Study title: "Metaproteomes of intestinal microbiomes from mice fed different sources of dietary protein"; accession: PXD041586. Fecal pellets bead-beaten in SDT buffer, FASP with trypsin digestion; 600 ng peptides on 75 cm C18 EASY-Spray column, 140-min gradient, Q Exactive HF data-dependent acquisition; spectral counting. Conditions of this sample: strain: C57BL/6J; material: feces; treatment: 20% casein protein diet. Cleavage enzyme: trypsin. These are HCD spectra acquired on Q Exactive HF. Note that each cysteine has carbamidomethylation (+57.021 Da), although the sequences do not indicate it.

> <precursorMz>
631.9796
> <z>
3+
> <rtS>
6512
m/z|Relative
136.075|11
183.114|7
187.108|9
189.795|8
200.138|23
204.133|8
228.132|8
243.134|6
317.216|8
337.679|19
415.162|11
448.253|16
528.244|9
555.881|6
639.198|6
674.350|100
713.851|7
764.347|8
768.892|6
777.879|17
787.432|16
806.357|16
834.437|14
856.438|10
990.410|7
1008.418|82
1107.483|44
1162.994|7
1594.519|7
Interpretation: SDYRLEEDVLPEMGIK (prob. 90%)
Mods: none | Formula: C82H132N20O29S | Monoisotopic mass: 1892.9190 Da | Cleavages seen: 6 of 15 | Measured neutral mass: 1892.917 Da
Peak identities: 136.08 (imm(Y)), 243.13 (int LE), 317.22 (y3), 337.68 (y6^2), 415.16 (int PEMG), 448.25 (y4), 528.24 (int PEMGI), 674.35 (y6), 764.35 (b6), 787.43 (y7), 990.41 (b8-H2O), 1008.42 (b8), 1107.48 (b9)